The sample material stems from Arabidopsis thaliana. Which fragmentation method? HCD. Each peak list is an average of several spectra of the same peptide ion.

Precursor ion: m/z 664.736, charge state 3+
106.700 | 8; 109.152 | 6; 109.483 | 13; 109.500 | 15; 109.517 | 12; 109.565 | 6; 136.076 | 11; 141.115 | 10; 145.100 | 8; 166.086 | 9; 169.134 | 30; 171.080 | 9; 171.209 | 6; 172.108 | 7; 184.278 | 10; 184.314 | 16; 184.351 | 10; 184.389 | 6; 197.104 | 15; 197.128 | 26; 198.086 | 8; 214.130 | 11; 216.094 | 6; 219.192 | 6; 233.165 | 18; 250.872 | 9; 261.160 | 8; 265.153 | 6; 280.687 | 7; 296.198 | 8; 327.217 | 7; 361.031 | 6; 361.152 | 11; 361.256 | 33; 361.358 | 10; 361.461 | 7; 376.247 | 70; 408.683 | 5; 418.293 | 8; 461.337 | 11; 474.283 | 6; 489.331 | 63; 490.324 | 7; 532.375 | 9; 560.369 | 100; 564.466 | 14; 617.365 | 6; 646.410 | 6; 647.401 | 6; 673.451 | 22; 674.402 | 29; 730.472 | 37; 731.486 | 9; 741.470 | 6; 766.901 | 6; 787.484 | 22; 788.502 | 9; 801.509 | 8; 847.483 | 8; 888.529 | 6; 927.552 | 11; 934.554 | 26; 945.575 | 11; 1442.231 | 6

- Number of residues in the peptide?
  The peptide is 17 residues long.

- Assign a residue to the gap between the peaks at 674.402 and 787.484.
  Gap of 113.082 observed, consistent with residue mass 113.084 for leucine or isoleucine (L/I).

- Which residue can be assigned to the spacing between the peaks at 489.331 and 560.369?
  The residue mass of alanine (A) is 71.037, which matches the gap of 71.038.

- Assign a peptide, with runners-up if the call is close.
  [iTRAQ8plex]-ALALGASGIFIGRPVVF
Probability: 0.99
Alternatives: none found

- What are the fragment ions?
  * 166.086 = y1
* 169.134 = PV-CO internal
* 197.128 = PV internal
* 198.086 = GAS-H2O internal
* 214.130 = GR internal
* 216.094 = GAS internal
* 233.165 = IF-CO internal
* 261.160 = IF internal
* 265.153 = y2
* 296.198 = PVV internal
* 327.217 = IGR internal
* 376.247 = b1
* 461.337 = a2
* 474.283 = FIGR internal
* 489.331 = b2
* 532.375 = a3
* 560.369 = b3
* 673.451 = b4
* 674.402 = y6
* 730.472 = b5
* 731.486 = b5 iso1
* 787.484 = y7
* 801.509 = b6
* 888.529 = b7
* 927.552 = b8-H2O
* 934.554 = y8

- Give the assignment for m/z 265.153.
  Peak m/z 265.153 -> y2: the last 2 residues (VF), charge 1+.

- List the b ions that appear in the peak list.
  b1, b2, b3, b4, b5, b6 and b7.